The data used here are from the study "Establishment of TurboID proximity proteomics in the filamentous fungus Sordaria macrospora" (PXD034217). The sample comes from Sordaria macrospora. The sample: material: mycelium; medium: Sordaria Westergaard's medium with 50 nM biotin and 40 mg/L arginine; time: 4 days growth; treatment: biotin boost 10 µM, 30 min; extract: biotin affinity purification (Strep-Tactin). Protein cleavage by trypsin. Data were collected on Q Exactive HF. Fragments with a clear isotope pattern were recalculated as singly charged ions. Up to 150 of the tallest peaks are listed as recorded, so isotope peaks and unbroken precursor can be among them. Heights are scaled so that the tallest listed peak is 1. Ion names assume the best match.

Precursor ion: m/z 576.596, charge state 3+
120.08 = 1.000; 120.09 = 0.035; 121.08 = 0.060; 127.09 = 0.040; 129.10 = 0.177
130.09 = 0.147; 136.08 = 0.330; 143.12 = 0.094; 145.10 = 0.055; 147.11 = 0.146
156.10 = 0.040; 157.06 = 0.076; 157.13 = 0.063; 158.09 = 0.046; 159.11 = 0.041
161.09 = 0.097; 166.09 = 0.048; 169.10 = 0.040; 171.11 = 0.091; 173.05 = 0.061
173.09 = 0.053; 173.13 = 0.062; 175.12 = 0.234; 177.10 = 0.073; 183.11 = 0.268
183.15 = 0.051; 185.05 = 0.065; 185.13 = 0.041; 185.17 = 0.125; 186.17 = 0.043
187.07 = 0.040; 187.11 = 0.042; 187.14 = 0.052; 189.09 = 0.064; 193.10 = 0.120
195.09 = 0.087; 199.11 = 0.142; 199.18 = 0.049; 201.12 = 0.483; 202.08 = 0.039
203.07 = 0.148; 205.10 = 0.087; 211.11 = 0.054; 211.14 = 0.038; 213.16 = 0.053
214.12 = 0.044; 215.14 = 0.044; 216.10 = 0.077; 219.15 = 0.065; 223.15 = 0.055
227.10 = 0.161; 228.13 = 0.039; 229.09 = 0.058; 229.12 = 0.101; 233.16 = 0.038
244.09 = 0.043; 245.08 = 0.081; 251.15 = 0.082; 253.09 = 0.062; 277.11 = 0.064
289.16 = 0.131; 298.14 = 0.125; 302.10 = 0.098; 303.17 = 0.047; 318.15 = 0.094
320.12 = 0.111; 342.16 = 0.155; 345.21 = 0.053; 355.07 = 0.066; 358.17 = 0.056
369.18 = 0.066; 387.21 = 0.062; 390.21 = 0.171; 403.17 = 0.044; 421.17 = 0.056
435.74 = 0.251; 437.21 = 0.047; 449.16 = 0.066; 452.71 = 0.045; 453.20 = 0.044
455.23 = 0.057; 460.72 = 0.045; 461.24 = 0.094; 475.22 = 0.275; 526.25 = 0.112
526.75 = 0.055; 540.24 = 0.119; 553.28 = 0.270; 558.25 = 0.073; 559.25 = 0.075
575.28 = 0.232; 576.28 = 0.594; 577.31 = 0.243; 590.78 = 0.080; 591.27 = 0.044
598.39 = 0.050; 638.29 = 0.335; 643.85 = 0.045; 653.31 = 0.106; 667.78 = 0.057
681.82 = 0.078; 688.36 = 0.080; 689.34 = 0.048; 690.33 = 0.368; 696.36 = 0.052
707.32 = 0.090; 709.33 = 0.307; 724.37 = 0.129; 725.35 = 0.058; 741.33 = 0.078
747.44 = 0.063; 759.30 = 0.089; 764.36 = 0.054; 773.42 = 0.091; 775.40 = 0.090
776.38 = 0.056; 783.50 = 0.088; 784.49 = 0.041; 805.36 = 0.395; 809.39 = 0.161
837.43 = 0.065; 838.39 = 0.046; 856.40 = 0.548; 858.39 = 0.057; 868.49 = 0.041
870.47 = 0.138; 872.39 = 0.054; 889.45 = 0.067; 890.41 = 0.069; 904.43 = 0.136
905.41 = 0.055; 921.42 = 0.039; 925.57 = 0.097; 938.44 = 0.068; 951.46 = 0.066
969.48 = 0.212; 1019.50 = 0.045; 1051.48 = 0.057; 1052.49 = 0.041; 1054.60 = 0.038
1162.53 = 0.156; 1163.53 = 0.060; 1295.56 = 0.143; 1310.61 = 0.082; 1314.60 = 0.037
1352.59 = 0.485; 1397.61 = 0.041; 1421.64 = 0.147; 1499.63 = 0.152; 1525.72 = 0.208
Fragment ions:
m/z 175.12: y1
m/z 390.21: y4
m/z 553.28: y5
m/z 690.33: y6
m/z 805.36: y7
m/z 904.43: y8
m/z 452.71: y8^2
m/z 1051.48: y9
m/z 526.25: y9^2
m/z 590.78: y10^2
m/z 1295.56: y11
m/z 1352.59: y12
m/z 1499.63: y13
m/z 229.12: b2
m/z 158.09: y1-NH3
m/z 1162.53: y10-H2O
m/z 667.78: y12-H2O^2
m/z 741.33: y13-H2O^2
m/z 211.11: b2-H2O
m/z 358.17: b3-H2O
m/z 905.41: b8-H2O
m/z 201.12: a2
m/z 216.10: GGT internal
m/z 302.10: GDE internal
m/z 320.12: FGD internal
m/z 120.08: imm F
m/z 136.08: imm Y
m/z 121.08: imm F isotope
m/z 1163.53: y10-H2O isotope
Suggested sequence: EVFGDEFVDHYGGTR
Match probability: 99%
Molecular formula: C77H106N20O26; Monoisotopic mass: 1726.7587 Da; Protein: Glutamine synthetase (SMACR_05987, A0A8S8ZW67); Order not fixed by the main ion series: E1-V2, G12-T14